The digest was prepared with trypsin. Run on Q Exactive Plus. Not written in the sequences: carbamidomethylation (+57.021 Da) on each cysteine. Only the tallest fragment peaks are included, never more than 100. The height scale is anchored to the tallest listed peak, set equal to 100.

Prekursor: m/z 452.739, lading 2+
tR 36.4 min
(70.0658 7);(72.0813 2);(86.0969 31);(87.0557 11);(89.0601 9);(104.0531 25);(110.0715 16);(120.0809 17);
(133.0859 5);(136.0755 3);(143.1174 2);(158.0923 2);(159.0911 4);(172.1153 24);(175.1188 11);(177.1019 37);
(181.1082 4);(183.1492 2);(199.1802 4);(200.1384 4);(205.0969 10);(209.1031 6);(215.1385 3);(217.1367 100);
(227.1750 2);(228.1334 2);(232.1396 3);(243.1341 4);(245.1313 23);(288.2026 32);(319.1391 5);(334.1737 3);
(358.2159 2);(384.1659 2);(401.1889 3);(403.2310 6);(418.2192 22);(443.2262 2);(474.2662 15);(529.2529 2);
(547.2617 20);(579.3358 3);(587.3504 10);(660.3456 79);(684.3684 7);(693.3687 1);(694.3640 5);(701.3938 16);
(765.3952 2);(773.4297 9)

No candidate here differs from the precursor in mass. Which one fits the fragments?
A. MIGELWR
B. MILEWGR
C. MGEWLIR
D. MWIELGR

The answer is B, MILEWGR. Count the b and y ions that match: 4 for A, 8 for B, 3 for C and 5 for D.

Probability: 99%
Identified fragments: 217.1367 -> a2; 660.3456 -> y5; 86.0969 -> L/I immonium; 104.0531 -> M immonium; 245.1313 -> b2; 418.2192 -> y3; 547.2617 -> y4; 175.1188 -> y1; 773.4297 -> y6; 243.1341 -> internal LE; 199.1802 -> internal IL-CO; 159.0911 -> W immonium; 401.1889 -> y3-NH3; 232.1396 -> y2; 215.1385 -> internal LE-CO; 529.2529 -> y4-H2O; 158.0923 -> y1-NH3; 227.1750 -> internal IL; 358.2159 -> b3